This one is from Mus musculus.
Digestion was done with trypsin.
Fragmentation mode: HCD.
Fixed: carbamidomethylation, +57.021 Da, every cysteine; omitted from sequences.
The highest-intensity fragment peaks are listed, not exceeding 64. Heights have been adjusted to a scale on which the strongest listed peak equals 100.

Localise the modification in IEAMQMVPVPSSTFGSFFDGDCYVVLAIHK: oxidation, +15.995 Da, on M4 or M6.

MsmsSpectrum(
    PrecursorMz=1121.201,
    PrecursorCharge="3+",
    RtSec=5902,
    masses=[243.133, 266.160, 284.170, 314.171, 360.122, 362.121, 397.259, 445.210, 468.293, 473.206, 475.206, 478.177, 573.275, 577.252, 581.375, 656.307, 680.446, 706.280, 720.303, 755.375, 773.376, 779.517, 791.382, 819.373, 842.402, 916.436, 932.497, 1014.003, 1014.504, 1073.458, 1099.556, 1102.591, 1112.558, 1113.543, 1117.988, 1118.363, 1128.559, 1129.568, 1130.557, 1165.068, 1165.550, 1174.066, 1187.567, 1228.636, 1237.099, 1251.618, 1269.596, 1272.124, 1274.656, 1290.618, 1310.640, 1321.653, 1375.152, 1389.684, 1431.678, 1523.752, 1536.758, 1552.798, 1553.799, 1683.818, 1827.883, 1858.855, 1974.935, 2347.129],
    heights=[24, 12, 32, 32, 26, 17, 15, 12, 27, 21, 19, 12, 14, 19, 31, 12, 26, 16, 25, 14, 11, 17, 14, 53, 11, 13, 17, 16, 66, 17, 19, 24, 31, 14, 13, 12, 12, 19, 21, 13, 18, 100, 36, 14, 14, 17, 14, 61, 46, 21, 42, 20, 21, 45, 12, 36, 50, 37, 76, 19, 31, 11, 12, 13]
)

There is a fit between b4 at 445.210 and b5 at 573.275 and M6, and none between b4 at 445.210 and b5 at 573.275 and M4. The site is M6, and the peptide is written IEAMQM(ox)VPVPSSTFGSFFDGDCYVVLAIHK.

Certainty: near certain, 98%
Matched peaks:
284.170 y2
397.259 y3
468.293 y4
581.375 y5
680.446 y6
779.517 y7
1102.591 y9
1274.656 y11
1389.684 y12
1536.758 y13
1683.818 y14
842.402 y14²⁺
1827.883 y16
1974.935 y17
2347.129 y21
1174.066 y21²⁺
1272.124 y23²⁺
1321.653 y24²⁺
243.133 b2
314.171 b3
445.210 b4
573.275 b5
720.303 b6
819.373 b7
916.436 b8
1112.558 b10
266.160 y2-H2O
1165.068 y21-H2O²⁺
1165.550 y21-NH3²⁺
656.307 b6-CH4SO
755.375 b7-CH4SO
1269.596 b12-NH3
791.382 a7
478.177 AMQM(ox) internal